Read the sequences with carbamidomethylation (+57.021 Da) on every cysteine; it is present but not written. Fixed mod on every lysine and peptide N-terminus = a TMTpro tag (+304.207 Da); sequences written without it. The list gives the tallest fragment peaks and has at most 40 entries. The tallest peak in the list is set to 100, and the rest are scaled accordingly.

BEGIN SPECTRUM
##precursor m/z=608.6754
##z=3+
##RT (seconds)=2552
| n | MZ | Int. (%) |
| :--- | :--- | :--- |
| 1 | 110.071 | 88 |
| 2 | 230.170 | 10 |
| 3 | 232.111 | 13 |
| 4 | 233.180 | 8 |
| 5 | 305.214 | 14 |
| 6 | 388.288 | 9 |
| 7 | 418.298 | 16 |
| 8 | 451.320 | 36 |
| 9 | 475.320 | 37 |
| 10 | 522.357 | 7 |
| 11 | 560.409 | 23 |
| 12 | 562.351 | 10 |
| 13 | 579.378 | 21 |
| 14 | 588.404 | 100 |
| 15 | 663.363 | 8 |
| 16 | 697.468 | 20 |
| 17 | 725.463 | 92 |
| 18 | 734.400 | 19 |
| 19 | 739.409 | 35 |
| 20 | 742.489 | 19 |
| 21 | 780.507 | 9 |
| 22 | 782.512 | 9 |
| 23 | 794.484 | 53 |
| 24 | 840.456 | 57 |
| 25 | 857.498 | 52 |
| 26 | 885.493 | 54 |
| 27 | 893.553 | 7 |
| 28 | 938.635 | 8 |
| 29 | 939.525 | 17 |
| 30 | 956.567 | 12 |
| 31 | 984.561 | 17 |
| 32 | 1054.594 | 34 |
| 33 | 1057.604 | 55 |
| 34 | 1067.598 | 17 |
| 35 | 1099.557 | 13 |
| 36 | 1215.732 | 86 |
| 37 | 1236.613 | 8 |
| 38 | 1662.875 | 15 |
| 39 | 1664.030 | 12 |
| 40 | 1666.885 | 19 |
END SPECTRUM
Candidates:
- LGIHCVTCQK - near certain
Theoretical neutral mass: 1823.0043 Da; Error: +0.0 ppm; Matched intensity: 65%; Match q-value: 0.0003; From protein: Serine/threonine-protein kinase BRSK2 (Brsk2, D3ZML2); Species: Rattus norvegicus; Neutral mass: 1823.004 Da; Order not shown by the fragments: none
Ions assigned: 451.320: y1, 579.378: y2, 739.409: y3, 840.456: y4, 939.525: y5, 1099.557: y6, 1236.613: y7, 418.298: b1, 475.320: b2, 588.404: b3, 725.463: b4, 885.493: b5, 984.561: b6, 562.351: y2-17, 1067.598: b7-18, 560.409: a3, 697.468: a4, 857.498: a5, 956.567: a6, 110.071: immonium H, 305.214: whole tag

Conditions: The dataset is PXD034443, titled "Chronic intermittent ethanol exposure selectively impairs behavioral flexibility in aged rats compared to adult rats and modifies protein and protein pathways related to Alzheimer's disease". The sample under study is from Rattus norvegicus. Enzymatic digestion was performed using trypsin. The data come from Q Exactive HF.